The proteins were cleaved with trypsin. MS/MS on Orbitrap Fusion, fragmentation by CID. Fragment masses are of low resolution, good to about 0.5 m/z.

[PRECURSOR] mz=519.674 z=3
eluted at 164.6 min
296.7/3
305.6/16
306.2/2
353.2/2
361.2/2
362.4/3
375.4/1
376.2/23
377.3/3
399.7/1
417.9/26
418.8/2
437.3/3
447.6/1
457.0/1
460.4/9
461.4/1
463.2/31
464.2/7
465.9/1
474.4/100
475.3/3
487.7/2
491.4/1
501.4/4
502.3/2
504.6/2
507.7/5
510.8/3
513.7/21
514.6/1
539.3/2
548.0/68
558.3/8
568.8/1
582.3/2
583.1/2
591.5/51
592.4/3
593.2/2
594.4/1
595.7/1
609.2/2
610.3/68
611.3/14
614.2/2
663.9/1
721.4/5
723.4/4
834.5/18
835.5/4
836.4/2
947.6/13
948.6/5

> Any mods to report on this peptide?
Yes, namely a TMT 6/10/11-plex tag on K11.

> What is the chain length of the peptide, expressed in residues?
A total of 11 residues.

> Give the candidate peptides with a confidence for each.
1. RPLILQLIFSK[TMT6plex] - 0.99

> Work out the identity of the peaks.
y3++ at 305.6 | y4++ at 362.4 | y1 at 376.2 | y1 13C at 377.3 | b7++ at 417.9 | y2 at 463.2 | y2 13C at 464.2 | b8++ at 474.4 | p-H2O+++ at 513.7 | b9++ at 548.0 | b10-H2O++ at 582.3 | b10++ at 591.5 | y3 at 610.3 | y3 13C at 611.3 | b6 at 721.4 | y4 at 723.4 | b7 at 834.5 | b7 13C at 835.5 | b8 at 947.6 | b8 13C at 948.6

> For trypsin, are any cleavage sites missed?
Missed sites: 0.

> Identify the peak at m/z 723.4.
The signal at m/z 723.4 corresponds to y4, namely the last 4 residues (IFSK), charge 1+.

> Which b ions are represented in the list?
b6, b7, b8, b9 and b10.

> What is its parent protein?
Dynamin-2 (DNM2, P50570), residues 67 to 77.